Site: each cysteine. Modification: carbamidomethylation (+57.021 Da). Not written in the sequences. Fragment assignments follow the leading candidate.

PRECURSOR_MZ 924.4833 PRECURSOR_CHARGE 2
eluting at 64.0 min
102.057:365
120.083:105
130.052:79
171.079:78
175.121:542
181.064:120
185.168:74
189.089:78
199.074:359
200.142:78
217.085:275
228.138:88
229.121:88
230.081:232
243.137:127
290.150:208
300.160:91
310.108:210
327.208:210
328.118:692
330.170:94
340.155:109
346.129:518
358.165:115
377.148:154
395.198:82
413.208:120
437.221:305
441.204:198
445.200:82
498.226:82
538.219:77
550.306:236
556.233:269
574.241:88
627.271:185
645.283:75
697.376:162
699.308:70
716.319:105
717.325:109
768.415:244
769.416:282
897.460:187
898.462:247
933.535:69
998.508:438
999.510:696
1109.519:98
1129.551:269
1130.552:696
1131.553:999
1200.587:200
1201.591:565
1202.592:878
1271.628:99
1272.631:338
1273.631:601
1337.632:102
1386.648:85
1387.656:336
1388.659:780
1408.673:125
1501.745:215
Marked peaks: 175.121: y1 +R; 1109.519: y9; 1337.632: y11 +DI; 1408.673: y12 +A; 327.208: b3 +VIN; 716.319: y6-H2O; 185.168: a2; 120.083: Imm-F
Candidate: VINIADIDFLQDMANR
Probability correct: 0.90
Other candidates: -
Formula: C80H130N22O26S
Matched intensity: 9%
Bond coverage: 5 of 15
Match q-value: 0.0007
Species: Brochothrix thermosphacta
Order not shown by the fragments: V1-N3, D6-I7, D8-N15
Likely interfering peptide: ESELDAAMTEAFLFDR [z=2] - 217.085: b2; 290.150: y2; 346.129: b3; 437.221: y3; 550.306: y4; 574.241: b5; 645.283: b6; 697.376: y5; 768.415: y6; 897.460: y7; 998.508: y8; 1129.551: y9; 1200.587: y10; 1271.628: y11; 1386.648: y12

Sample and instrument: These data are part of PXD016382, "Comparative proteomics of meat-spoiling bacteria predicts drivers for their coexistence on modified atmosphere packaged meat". Proteins were subjected to digestion with trypsin. MS instrument: Q Exactive HF-X | fragmentation: HCD.